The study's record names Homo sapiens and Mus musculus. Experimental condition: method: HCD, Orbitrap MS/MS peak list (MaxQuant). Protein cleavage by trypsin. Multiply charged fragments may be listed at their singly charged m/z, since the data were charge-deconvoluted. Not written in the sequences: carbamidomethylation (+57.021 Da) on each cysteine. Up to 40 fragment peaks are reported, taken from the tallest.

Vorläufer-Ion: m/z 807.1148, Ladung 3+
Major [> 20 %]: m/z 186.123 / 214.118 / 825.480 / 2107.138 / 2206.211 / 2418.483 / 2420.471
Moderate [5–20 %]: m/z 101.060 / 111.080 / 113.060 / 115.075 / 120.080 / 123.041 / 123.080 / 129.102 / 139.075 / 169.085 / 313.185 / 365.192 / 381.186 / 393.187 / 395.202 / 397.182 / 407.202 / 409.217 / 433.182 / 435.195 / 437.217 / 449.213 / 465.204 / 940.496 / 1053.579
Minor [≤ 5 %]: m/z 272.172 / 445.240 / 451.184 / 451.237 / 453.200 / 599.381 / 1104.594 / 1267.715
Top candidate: NVVAECLGK(+68.03)LTLIDPETLLPR
Confidence: 35%
Could also be: none of these [65%]
Measured neutral mass: 2418.323 Da
Annotation: 186.123 = a2+, 214.118 = b2+, 272.172 = y2+, 313.185 = b3+, 599.381 = y5+, 825.480 = y7+, 940.496 = y8+, 1053.579 = y9+, 1267.715 = y11+, 2107.138 = y18+, 2206.211 = y19+